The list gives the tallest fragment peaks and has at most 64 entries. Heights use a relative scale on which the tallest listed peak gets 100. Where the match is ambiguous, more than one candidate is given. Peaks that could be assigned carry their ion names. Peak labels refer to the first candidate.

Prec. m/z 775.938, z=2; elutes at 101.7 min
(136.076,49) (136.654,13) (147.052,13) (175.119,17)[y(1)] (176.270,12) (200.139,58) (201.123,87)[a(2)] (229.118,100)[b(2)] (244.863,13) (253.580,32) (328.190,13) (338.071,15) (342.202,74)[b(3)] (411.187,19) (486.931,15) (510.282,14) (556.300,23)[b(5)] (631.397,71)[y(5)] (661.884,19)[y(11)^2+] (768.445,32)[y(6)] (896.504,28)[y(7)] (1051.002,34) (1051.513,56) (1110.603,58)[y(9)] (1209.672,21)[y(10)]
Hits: {"DILVDVQHPFIVR": 0.99}
Modifications: none | Theoretical neutral mass: 1549.8617 Da | Backbone bonds with an ion: 8 of 12 | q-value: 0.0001 | Source protein: non-specific serine/threonine protein kinase (NEMVEDRAFT_v1g135493, A7SWM6) | Residues: 61-73 | Observed mass: 1549.861 Da | Residues the ladder does not order: D1-I2, P9-V12

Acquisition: Source species: Nematostella vectensis. Peptides were generated by digestion with trypsin. Setup: Q Exactive, HCD.